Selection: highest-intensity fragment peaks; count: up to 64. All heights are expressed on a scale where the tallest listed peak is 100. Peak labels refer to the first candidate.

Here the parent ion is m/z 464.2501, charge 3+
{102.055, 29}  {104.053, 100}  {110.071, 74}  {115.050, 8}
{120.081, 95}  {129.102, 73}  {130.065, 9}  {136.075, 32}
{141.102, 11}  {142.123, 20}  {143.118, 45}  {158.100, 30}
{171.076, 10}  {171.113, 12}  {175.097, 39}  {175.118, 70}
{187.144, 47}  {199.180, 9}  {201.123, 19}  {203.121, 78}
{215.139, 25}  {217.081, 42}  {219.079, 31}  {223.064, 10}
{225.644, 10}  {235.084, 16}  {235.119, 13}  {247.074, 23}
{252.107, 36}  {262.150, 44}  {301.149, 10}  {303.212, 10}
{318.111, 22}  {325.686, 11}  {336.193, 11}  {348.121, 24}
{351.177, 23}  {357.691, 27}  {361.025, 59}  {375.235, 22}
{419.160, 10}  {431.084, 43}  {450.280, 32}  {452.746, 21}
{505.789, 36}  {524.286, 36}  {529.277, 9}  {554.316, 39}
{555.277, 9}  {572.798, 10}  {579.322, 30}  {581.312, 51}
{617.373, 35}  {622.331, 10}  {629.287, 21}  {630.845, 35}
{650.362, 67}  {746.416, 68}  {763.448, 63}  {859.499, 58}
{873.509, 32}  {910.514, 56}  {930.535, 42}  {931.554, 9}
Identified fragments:
ion	m/z
y1 +R	175.118
y2 +S	262.150
y3 +I	375.235
y4 +K(gg)	617.373
y5 +E	746.416
y6 +L	859.499
y7 +A	930.535
b2 +IT	215.139
a2	187.144
int DMA	318.111
int TDM	348.121
int TDMA	419.160
imm E	102.055
imm M	104.053
Peptide: ITDMALEK(gg)ISR (99%)
Formula: C58H103N17O20S
Monoisotopic mass: 1389.7286 Da
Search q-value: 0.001
Source protein: F-box/LRR-repeat protein 5 (Fbxl5, Q8C2S5)
Protein positions: 396-406
Neutral mass: 1389.728 Da
Order taken from the database: I1-T2, D3-M4

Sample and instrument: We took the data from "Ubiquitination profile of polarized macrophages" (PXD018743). Source organism: Mus musculus. Urea lysis, DTT reduction, iodoacetamide alkylation, trypsin digestion, C18 desalting, K-ε-GG antibody enrichment (PTMScan); nanoLC on 30 cm C18 column, Q Exactive Plus data-dependent top 10, positive mode. The sample: material: macrophages; treatment: lipopolysaccharide; extract: K-ε-GG ubiquitin remnant peptide enrichment. Protein cleavage by trypsin. Fragmentation used: HCD.